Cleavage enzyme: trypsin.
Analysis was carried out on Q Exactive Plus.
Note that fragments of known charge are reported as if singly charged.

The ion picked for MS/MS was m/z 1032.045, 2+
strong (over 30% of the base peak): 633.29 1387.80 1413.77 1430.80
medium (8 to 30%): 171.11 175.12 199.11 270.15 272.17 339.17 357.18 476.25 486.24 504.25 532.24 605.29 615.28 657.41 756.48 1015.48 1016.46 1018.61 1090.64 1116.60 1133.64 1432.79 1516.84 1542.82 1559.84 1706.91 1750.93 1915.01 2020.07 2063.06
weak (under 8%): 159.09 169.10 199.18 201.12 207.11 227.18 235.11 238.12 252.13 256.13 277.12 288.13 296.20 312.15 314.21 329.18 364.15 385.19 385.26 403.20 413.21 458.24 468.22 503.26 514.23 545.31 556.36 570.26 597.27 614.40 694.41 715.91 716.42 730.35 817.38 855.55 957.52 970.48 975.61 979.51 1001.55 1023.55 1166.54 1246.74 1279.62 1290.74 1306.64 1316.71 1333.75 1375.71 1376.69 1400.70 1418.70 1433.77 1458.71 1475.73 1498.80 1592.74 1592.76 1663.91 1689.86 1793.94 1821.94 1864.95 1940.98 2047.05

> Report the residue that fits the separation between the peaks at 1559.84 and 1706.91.
With a residue mass of 147.07, phenylalanine (F) matches the gap of 147.07.

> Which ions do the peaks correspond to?
ion	m/z
y12+	1430.80
b6+	633.29
y12-NH3+	1413.77
b6-H2O+	615.28
y13+	1559.84
b5-H2O+	486.24
b3+	270.15
y9+	1133.64
b4+	357.18
y8+	1018.61
b4-H2O+	339.17
b2+	199.11
y2+	272.17
int(PASFE)	532.24
y14+	1706.91
y6+	756.48
b5+	504.25
y9-NH3+	1116.60
a6+	605.29
y5+	657.41
a2+	171.11
a5+	476.25
y1+	175.12
y13-NH3+	1542.82
int(PAS)	256.13
b3-H2O+	252.13
y7+	855.55
y15+	1793.94
y3+	385.26
y11+	1333.75
int(PA)	169.10
int(PAS-H2O)	238.12
int(PSID)	413.21
int(SF)	235.11
int(SF-CO)	207.11
int(PASF)	403.20
y4+	556.36
int(SFE)	364.15
y12++	715.91
b8+	817.38
int(FE)	277.12
a4+	329.18
b7+	730.35
int(SI)	201.12

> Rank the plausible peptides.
{"TPASFEPSIDYVVTK(carb)IPR": "strong, 90%"}